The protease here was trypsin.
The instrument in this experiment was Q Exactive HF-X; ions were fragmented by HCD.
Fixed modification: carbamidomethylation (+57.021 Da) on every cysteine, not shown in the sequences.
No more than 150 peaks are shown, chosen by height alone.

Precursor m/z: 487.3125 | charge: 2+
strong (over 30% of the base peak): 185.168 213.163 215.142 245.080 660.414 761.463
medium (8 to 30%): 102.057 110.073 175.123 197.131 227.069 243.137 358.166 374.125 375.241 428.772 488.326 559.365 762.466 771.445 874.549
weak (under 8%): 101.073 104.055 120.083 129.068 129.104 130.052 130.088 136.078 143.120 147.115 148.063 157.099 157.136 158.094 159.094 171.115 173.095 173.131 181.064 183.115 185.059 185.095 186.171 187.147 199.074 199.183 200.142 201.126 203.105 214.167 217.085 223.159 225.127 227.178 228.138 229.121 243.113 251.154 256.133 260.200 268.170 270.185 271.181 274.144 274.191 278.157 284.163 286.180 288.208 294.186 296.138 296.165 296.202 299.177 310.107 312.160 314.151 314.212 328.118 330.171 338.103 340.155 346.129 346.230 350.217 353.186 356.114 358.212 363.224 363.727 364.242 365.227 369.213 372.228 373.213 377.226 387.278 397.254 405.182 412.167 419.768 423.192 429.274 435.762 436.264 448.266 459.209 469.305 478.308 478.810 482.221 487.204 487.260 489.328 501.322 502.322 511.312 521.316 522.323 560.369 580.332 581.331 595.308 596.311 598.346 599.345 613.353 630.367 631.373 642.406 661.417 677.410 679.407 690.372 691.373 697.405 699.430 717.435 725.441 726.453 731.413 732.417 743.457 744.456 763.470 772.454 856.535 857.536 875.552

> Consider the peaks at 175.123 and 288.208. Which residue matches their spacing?
The observed gap, 113.085, agrees with the residue mass of leucine or isoleucine (L/I), 113.084.

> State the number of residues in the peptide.
9 residues.

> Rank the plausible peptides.
  VLTTALSLR: 99%

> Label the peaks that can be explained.
175.123 -> y1; 288.208 -> y2; 375.241 -> y3; 559.365 -> y5; 660.414 -> y6; 761.463 -> y7; 874.549 -> y8; 213.163 -> b2; 314.212 -> b3; 158.094 -> y1-17; 271.181 -> y2-17; 358.212 -> y3-17; 642.406 -> y6-18; 743.457 -> y7-18; 372.228 -> y7-18^2; 856.535 -> y8-18; 428.772 -> y8-18^2; 296.202 -> b3-18; 397.254 -> b4-18; 185.168 -> a2; 478.308 -> p-18^2; 173.095 -> int TA; 173.131 -> int LS-28; 183.115 -> int LS-18; 185.095 -> int TT-18; 187.147 -> int LT-28; 197.131 -> int LT-18; 201.126 -> int LS; 203.105 -> int TT; 215.142 -> int LT; 256.133 -> int TTA-18; 268.170 -> int TAL-18; 274.144 -> int TTA; 286.180 -> int TAL; 373.213 -> int TALS; 186.171 -> a2 isotope; 214.167 -> b2 isotope; 429.274 -> y8-18^2 isotope; 478.810 -> p-18^2 isotope; 560.369 -> y5 isotope; 661.417 -> y6 isotope; 744.456 -> y7-18 isotope; 762.466 -> y7 isotope; 763.470 -> y7 2nd isotope; 857.536 -> y8-18 isotope; 875.552 -> y8 isotope
Looks chimeric with: TGHWLMTENIVR/3 at m/z 486.26, with 274.191 -> y2; 296.138 -> b3; 387.278 -> y3; 482.221 -> b4; 501.322 -> y4; 595.308 -> b5; 630.367 -> y5; 731.413 -> y6